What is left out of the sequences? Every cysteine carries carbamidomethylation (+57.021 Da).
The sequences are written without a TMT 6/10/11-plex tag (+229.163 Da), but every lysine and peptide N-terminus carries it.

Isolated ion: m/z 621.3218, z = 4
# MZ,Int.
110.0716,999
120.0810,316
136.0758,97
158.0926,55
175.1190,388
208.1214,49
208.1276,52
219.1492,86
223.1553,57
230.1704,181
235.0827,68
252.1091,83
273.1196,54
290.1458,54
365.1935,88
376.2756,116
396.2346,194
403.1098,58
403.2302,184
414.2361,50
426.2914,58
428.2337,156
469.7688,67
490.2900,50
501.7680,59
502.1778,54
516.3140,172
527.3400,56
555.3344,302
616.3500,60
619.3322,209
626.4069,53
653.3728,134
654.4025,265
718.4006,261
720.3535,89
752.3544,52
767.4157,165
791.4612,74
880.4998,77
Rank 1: M[Oxidation]LEVHFVGDDDVLNHILDR (99%)
Theoretical neutral mass: 2481.2525 Da; Precursor error: +2.3 ppm; Intensity explained: 80%; Bonds covered: 13 of 18; From protein: Origin recognition complex subunit 2 (ORC2, Q13416); Location: 11-29; Measured neutral mass: 2481.258 Da; Order taken from the database: M1-L2, V7-D11
Ions assigned: 175.12 = y1, 290.15 = y2, 403.23 = y3, 516.31 = y4, 653.37 = y5, 767.42 = y6, 880.50 = y7, 490.29 = b2, 619.33 = b3, 718.40 = b4, 428.23 = b5^2+, 501.77 = b6^2+, 752.35 = b11^2+, 158.09 = y1-NH3, 273.12 = y2-NH3, 426.29 = b2-CH4SO, 555.33 = b3-CH4SO, 654.40 = b4-CH4SO, 791.46 = b5-CH4SO, 252.11 = int NH, 365.19 = int LNH, 403.11 = int GDDD, 110.07 = immonium H, 120.08 = immonium F, 230.17 = tag ion

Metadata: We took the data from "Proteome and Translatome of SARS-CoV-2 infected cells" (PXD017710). Taxon: Homo sapiens. Experimental condition: run type: fraction series; material: cells; fraction: 4. Digestion protease: trypsin. Mass spectrometer: Q Exactive HF. Fragmentation method: HCD.